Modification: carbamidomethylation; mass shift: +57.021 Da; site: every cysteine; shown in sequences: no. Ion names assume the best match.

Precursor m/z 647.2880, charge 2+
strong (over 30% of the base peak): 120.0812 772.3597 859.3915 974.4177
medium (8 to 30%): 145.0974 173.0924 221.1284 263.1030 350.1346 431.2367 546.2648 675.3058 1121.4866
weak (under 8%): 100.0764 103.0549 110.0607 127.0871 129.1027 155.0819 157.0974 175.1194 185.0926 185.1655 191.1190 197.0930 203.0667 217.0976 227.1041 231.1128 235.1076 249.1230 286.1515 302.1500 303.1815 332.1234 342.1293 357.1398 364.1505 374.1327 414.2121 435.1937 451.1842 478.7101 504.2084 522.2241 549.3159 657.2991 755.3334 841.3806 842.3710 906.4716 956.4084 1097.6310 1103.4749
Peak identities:
- 175.12: y1 +R
- 303.18: y2 +Q
- 431.24: y3 +Q
- 546.26: y4 +D
- 675.31: y5 +E
- 772.36: y6 +P
- 859.39: y7 +S
- 974.42: y8 +D
- 1121.49: y9 +F
- 173.09: b2 +AT
- 522.22: b5 +FDS
- 286.15: y2-NH3
- 414.21: y3-NH3
- 657.30: y5-H2O
- 755.33: y6-NH3
- 841.38: y7-H2O
- 842.37: y7-NH3
- 956.41: y8-H2O
- 478.71: y8-H2O 2+
- 1103.47: y9-H2O
- 155.08: b2-H2O
- 302.15: b3-H2O
- 504.21: b5-H2O
- 145.10: a2
- 157.10: int. SP-CO
- 185.09: int. SP
- 203.07: int. DS
- 221.13: int. TF-CO
- 227.10: int. PE
- 231.11: int. TF-H2O
- 235.11: int. FD-CO
- 249.12: int. TF
- 263.10: int. FD
- 332.12: int. FDS-H2O
- 342.13: int. PED
- 350.13: int. FDS
- 364.15: int. TFD
- 451.18: int. TFDS
- 120.08: immonium F
Candidate: ATFDSPEDQQR, very strong
Formula: C53H80N16O22; Protein: Saccharopine dehydrogenase [NADP(+), L-glutamate-forming] (BJF96_g1439, A0A2J8FL64); Location: 304-314; Organism: Verticillium dahliae; Precursor neutral mass: 1292.561 Da; Residues whose order the peaks leave open: A1-T2

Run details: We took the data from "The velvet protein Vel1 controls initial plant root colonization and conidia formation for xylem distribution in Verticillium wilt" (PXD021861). Sample species: Verticillium dahliae JR2. Recorded for this sample: strain: JR2; material: mycelium; medium: potato dextrose medium; time: 72 h growth; extract: GFP-Trap affinity pull-down. Digested with trypsin. The mass spectrometer used for acquisition was Q Exactive HF. Peaks come from MaxQuant's processed lists, in which most multiply charged fragments are given as 1+.